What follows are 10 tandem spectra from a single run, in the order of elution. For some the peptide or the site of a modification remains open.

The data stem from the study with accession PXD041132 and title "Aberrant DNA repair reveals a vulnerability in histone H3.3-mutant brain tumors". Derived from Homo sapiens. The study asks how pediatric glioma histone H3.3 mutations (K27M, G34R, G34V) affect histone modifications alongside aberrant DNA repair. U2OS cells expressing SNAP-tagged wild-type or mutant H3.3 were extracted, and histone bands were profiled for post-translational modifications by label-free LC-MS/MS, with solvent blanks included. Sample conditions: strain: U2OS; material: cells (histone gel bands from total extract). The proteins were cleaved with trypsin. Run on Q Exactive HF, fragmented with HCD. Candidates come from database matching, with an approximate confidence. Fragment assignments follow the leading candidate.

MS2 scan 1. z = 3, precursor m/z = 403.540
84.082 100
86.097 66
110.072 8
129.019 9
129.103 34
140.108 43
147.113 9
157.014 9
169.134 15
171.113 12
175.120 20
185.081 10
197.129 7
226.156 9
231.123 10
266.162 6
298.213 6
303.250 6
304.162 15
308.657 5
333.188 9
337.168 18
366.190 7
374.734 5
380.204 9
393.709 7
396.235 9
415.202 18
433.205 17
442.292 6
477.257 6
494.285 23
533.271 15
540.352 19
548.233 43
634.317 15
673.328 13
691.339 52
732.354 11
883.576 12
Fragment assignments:
ion	m/z
K-NH3 immonium	84.082
H immonium	110.072
y1	175.120
b2	266.162
y2	304.162
b4	380.204
y6++	415.202
y3	433.205
b5	477.257
y4	548.233
y5	732.354
Matches:
* KHGGPK(+56.03)DEER (confidence 90%)
PTMs: propionylation on K6 | Elemental formula: C50H81N17O18 | Matched intensity: 35% | Bond coverage: 7 of 9

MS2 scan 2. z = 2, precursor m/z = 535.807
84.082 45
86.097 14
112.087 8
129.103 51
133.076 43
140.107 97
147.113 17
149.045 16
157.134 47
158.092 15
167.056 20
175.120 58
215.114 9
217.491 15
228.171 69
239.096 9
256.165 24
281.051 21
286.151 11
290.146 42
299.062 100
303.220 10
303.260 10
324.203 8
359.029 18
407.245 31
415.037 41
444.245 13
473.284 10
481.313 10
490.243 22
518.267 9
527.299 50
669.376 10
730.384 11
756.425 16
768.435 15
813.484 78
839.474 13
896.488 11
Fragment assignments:
ion	m/z
R-NH3 immonium	112.087
a1	157.134
y1-NH3	158.092
y1	175.120
y2-NH3	215.114
y3-NH3	286.151
b2-NH3	324.203
y5	473.284
prec-NH3++	527.299
b5	669.376
y7	730.384
b6	768.435
b7	839.474
b8	896.488
Matches:
* K(+56.03)RQEAVAGR (confidence 85%)
* something else (confidence 15%)
PTMs: propionylation on K1 | Elemental formula: C44H79N17O14 | Matched intensity: 25% | Bond coverage: 6 of 8

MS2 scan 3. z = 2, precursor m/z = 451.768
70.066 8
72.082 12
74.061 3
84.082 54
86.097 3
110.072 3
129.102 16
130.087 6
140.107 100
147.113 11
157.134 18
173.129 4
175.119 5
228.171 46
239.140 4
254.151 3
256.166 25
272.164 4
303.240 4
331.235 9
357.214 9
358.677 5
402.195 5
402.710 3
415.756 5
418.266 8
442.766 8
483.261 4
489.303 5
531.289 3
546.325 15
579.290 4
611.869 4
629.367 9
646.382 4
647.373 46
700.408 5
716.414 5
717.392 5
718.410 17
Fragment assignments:
ion	m/z
T immonium	74.061
K-NH3 immonium	84.082
y1-H2O	129.102
y1-NH3	130.087
y1	147.113
a1	157.134
a2	228.171
b2-NH3	239.140
b2	256.166
y2	331.235
b3	357.214
y3	418.266
prec-H2O++	442.766
y4	489.303
y5	546.325
y6-H2O	629.367
y6	647.373
y7	718.410
Matches:
* K(+56.03)ATGASK(+56.03)K (confidence 85%)
* something else (confidence 15%)
PTMs: propionylation on K1 and propionylation on K7 | Elemental formula: C39H71N11O13 | Matched intensity: 61% | Bond coverage: 7 of 7

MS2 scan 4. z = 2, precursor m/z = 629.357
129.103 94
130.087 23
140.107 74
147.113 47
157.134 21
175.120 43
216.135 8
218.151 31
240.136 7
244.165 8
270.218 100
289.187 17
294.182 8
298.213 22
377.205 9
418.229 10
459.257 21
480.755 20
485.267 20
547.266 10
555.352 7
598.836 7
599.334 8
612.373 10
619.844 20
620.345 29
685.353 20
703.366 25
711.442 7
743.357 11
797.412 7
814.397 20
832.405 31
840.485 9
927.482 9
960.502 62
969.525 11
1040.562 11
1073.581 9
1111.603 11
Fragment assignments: -
Matches: no reliable match

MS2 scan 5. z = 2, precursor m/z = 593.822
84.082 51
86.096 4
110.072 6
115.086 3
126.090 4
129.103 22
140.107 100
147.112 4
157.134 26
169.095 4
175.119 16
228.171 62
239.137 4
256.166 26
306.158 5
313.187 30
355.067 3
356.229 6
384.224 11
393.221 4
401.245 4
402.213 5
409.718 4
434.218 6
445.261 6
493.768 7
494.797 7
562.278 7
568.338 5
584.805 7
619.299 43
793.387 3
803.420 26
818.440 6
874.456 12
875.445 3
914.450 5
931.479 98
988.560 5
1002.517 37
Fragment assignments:
ion	m/z
a1	157.134
y1	175.119
a2	228.171
b2-NH3	239.137
b2	256.166
y2	306.158
b3	313.187
a4	356.229
b4	384.224
y6++	402.213
y3	434.218
y4	562.278
y5	619.299
y6	803.420
y7	874.456
y8-NH3	914.450
y8	931.479
y9	1002.517
Matches:
* K(+56.03)AGAK(+56.03)GQQMR (confidence 85%)
* (+56.03)-KAGAK(+56.03)GQQMR (confidence 5%)
The doubt is over which residue is modified.
PTMs: propionylation on K1 and propionylation on K5 | Elemental formula: C49H87N17O15S | Matched intensity: 62% | Bond coverage: 9 of 9

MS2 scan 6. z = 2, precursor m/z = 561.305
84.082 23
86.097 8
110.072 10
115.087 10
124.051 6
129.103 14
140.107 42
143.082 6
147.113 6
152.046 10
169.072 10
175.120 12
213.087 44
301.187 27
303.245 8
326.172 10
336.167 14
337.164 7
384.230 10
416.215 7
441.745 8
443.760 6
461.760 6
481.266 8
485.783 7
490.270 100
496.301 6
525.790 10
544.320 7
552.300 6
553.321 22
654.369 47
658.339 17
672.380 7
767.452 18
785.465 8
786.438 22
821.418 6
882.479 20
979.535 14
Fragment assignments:
ion	m/z
L/I immonium	86.097
H immonium	110.072
a2	115.087
b2	143.082
y1	175.120
int(PD)	213.087
int(PDI)	326.172
y6++	384.230
y7++	441.745
y8-H2O++	481.266
y8++	490.270
y3	496.301
y9++	525.790
prec-H2O++	552.300
y4	553.321
y5	654.369
y6	767.452
y7	882.479
y8	979.535
Matches:
* AAPDITGHK(+56.03)R (confidence 90%)
PTMs: propionylation on K9 | Elemental formula: C48H80N16O15 | Matched intensity: 59% | Bond coverage: 8 of 9

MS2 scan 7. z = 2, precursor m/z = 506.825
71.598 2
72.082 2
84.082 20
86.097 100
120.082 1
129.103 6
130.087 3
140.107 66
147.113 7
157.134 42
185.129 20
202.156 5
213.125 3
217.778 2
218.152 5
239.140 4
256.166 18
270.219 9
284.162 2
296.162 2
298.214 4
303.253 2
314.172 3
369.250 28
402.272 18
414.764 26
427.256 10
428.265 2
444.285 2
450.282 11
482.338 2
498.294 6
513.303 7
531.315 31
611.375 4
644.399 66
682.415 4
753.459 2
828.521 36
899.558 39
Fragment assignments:
ion	m/z
K-NH3 immonium	84.082
L/I immonium	86.097
y1-H2O	129.103
y1-NH3	130.087
y1	147.113
a2	157.134
b2	185.129
y2	218.152
int(AK(+56.03))	256.166
int(K(+56.03)L-CO)	270.219
int(EK(+56.03)-H2O)	296.162
int(K(+56.03)L)	298.214
int(EK(+56.03))	314.172
b3	369.250
y3	402.272
y6++	414.764
int(K(+56.03)LE)	427.256
y7++	450.282
b4	482.338
int(AK(+56.03)LE)	498.294
y4-H2O	513.303
y4	531.315
b5	611.375
y5	644.399
y6	828.521
y7	899.558
Matches:
* IAK(+56.03)LEK(+56.03)AK (confidence 90%)
PTMs: propionylation on K3 and propionylation on K6 | Elemental formula: C47H85N11O13 | Matched intensity: 84% | Bond coverage: 7 of 7

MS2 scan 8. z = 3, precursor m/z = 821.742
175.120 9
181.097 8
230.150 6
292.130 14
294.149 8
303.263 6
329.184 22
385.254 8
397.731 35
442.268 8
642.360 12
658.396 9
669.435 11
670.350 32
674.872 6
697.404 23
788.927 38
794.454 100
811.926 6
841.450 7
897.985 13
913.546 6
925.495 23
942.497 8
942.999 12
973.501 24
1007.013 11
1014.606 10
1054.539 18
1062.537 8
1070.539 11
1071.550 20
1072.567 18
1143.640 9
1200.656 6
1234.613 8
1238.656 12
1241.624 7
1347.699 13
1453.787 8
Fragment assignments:
ion	m/z
y1	175.120
int(YQ)	292.130
a3	294.149
y3	385.254
y7++	397.731
int(KK(+56.03)E)	442.268
y11-H2O++	674.872
y6	697.404
y7	794.454
y14++	841.450
y8	925.495
y16++	942.497
y16++ M+1	942.999
y17++	1007.013
y9	1054.539
y18-NH3++	1062.537
y10	1238.656
y12	1453.787
Matches:
* SAYQEAMDISKK(+56.03)EMPPTNPIR at M+1 (confidence 85%)
* something else (confidence 15%)
PTMs: propionylation on K12 | Elemental formula: C106H172N28O35S2 | Matched intensity: 52% | Bond coverage: 11 of 20

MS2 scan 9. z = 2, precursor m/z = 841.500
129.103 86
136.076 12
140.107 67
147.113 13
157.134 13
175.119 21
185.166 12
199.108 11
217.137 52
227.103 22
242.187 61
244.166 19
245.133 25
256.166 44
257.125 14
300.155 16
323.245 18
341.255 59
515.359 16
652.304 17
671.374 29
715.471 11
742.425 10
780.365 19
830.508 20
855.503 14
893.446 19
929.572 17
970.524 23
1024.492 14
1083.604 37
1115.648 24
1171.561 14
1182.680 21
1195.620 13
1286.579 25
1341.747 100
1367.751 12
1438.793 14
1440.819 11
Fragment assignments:
ion	m/z
y1-H2O	129.103
y1	147.113
b2	242.187
b3-H2O	323.245
b3	341.255
y4	515.359
y11++	671.374
y6	715.471
y7	830.508
y8	929.572
y9	1115.648
y11	1341.747
y12	1440.819
Matches:
* LKVPEWVDTVK(+56.03)LAK (confidence 80%)
* something else (confidence 20%)

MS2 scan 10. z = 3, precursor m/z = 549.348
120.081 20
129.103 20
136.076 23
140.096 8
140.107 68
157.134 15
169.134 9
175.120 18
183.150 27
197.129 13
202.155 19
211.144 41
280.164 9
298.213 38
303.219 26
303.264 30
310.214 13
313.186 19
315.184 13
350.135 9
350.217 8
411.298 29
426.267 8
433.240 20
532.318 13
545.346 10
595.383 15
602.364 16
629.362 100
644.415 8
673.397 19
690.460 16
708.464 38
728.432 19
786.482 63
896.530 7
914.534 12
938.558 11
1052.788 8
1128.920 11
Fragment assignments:
ion	m/z
y1-H2O	129.103
b2	298.213
int(PLV)	310.214
y6++	315.184
b3	411.298
y4	433.240
b5	595.383
y6	629.362
b6-H2O	690.460
b6	708.464
y7	728.432
y9	938.558
Matches:
* LK(+56.03)LPSIPLVPVSAQK (confidence 85%)
* something else (confidence 15%)
PTMs: propionylation on K2 | Elemental formula: C78H136N18O20 | Matched intensity: 38% | Bond coverage: 7 of 14